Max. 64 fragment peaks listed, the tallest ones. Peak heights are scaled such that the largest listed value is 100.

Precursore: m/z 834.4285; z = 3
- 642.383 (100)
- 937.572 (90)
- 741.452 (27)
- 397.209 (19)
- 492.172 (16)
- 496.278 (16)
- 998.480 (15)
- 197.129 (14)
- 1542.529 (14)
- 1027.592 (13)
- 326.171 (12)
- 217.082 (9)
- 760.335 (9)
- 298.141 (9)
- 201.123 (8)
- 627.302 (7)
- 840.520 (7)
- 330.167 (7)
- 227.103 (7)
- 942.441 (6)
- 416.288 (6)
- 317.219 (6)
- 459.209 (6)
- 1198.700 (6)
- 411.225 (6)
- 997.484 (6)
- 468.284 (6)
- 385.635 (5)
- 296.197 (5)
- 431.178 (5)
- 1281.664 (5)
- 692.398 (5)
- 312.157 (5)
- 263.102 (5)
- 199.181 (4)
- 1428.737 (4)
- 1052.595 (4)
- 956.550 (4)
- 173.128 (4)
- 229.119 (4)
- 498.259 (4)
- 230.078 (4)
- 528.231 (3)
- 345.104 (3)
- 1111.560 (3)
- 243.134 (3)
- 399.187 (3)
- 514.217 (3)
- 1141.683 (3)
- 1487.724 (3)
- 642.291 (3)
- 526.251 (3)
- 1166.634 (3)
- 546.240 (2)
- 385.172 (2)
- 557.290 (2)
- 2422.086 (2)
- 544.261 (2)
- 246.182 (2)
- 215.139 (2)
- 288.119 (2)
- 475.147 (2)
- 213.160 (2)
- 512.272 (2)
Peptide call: TDIESVDISIFDNDPVVPEVAVK
Confidence in the match: 99%
Theoretical neutral mass: 2500.2585 Da; Error: +2.1 ppm; Bonds covered: 16 of 22; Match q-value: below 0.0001; From protein: Uncharacterized protein (FUT82_10830, A0A0B7GVH1); Precursor neutral mass: 2500.264 Da
Assignments:
  173.128 int IS-28
  197.129 int PV
  201.123 int IS
  215.139 int IE-28
  217.082 b2
  227.103 int PE
  229.119 int DI
  230.078 int DN
  243.134 int IE
  246.182 y2
  263.102 int FD
  296.197 int PVV
  312.157 b3-18
  317.219 y3
  326.171 int VPE
  330.167 b3
  345.104 int DND
  397.209 int PEVA
  411.225 int DPVV
  416.288 y4
  431.178 int ESVD
  459.209 b4
  492.172 int FDND
  496.278 int PEVAV
  528.231 b5-18
  546.240 b5
  627.302 b6-18
  642.383 y6
  741.452 y7
  760.335 b7
  840.520 y8
  937.572 y9
  942.441 b9-18
  1052.595 y10
  1166.634 y11
  1281.664 y12
  1428.737 y13

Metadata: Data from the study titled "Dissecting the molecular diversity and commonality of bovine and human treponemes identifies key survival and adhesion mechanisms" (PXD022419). The sample: organism: Treponema phagedenis; material: cell pellet. Protein digestion was performed with trypsin. Measured on Q Exactive.